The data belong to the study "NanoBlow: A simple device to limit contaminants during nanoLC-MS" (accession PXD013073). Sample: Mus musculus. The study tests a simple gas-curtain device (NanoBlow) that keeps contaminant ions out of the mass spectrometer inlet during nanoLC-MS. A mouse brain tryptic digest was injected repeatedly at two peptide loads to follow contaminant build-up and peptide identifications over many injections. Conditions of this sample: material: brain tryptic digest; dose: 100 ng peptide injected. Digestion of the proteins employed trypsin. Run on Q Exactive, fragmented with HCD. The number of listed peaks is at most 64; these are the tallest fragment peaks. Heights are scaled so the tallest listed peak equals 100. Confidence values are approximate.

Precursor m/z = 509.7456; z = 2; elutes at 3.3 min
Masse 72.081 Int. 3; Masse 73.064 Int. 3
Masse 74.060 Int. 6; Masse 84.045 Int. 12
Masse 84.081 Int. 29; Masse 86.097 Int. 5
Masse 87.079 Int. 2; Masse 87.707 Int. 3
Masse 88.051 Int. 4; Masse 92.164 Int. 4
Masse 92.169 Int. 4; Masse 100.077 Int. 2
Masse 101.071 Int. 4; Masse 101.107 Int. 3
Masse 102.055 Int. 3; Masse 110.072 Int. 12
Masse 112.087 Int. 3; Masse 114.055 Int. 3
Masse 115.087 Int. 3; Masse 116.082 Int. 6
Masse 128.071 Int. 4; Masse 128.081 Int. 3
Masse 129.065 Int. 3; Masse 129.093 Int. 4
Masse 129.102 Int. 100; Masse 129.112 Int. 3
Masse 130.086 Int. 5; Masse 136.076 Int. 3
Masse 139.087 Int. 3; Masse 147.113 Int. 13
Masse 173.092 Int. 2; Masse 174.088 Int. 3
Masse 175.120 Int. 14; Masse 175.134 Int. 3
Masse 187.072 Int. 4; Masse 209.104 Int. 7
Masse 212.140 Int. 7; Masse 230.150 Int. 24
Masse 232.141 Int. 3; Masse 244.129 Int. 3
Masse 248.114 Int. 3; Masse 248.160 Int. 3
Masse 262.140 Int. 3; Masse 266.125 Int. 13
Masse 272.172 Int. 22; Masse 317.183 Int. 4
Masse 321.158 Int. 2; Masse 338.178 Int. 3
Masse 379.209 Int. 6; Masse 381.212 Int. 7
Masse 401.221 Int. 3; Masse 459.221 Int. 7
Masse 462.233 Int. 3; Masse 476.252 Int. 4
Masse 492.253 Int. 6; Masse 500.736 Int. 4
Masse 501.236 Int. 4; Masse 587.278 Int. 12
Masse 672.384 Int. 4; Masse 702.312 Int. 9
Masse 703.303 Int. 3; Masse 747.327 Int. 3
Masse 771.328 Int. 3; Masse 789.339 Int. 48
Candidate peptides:
  TKSN[+0.9840]GEEPR 99%
Mods: deamidation on N4
Explained intensity: 44%
Backbone bonds with an ion: 7 of 8
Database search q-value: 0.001
Measured neutral mass: 1017.477 Da
Stretches of unproven order: G5-E6
Peak identities:
Masse 72.081 Int. 3 <unassigned>; Masse 73.064 Int. 3 <unassigned>
Masse 74.060 Int. 6 <a(1)>; Masse 84.045 Int. 12 <imm E-18>
Masse 84.081 Int. 29 <imm K-17>; Masse 86.097 Int. 5 <unassigned>
Masse 87.079 Int. 2 <unassigned>; Masse 87.707 Int. 3 <unassigned>
Masse 88.051 Int. 4 <unassigned>; Masse 92.164 Int. 4 <unassigned>
Masse 92.169 Int. 4 <unassigned>; Masse 100.077 Int. 2 <unassigned>
Masse 101.071 Int. 4 <unassigned>; Masse 101.107 Int. 3 <imm K>
Masse 102.055 Int. 3 <imm E>; Masse 110.072 Int. 12 <unassigned>
Masse 112.087 Int. 3 <imm R-17>; Masse 114.055 Int. 3 <unassigned>
Masse 115.087 Int. 3 <unassigned>; Masse 116.082 Int. 6 <unassigned>
Masse 128.071 Int. 4 <unassigned>; Masse 128.081 Int. 3 <unassigned>
Masse 129.065 Int. 3 <unassigned>; Masse 129.093 Int. 4 <unassigned>
Masse 129.102 Int. 100 <unassigned>; Masse 129.112 Int. 3 <imm R>
Masse 130.086 Int. 5 <unassigned>; Masse 136.076 Int. 3 <unassigned>
Masse 139.087 Int. 3 <unassigned>; Masse 147.113 Int. 13 <unassigned>
Masse 173.092 Int. 2 <unassigned>; Masse 174.088 Int. 3 <unassigned>
Masse 175.120 Int. 14 <y(1)>; Masse 175.134 Int. 3 <unassigned>
Masse 187.072 Int. 4 <unassigned>; Masse 209.104 Int. 7 <unassigned>
Masse 212.140 Int. 7 <b(2)-18>; Masse 230.150 Int. 24 <b(2)>
Masse 232.141 Int. 3 <unassigned>; Masse 244.129 Int. 3 <unassigned>
Masse 248.114 Int. 3 <unassigned>; Masse 248.160 Int. 3 <unassigned>
Masse 262.140 Int. 3 <unassigned>; Masse 266.125 Int. 13 <unassigned>
Masse 272.172 Int. 22 <y(2)>; Masse 317.183 Int. 4 <b(3)>
Masse 321.158 Int. 2 <unassigned>; Masse 338.178 Int. 3 <unassigned>
Masse 379.209 Int. 6 <unassigned>; Masse 381.212 Int. 7 <unassigned>
Masse 401.221 Int. 3 <y(3)>; Masse 459.221 Int. 7 <y(8)^2>
Masse 462.233 Int. 3 <unassigned>; Masse 476.252 Int. 4 <unassigned>
Masse 492.253 Int. 6 <unassigned>; Masse 500.736 Int. 4 <prec-18^2>
Masse 501.236 Int. 4 <prec-17^2>; Masse 587.278 Int. 12 <y(5)>
Masse 672.384 Int. 4 <unassigned>; Masse 702.312 Int. 9 <y(6)>
Masse 703.303 Int. 3 <unassigned>; Masse 747.327 Int. 3 <b(7)>
Masse 771.328 Int. 3 <y(7)-18>; Masse 789.339 Int. 48 <y(7)>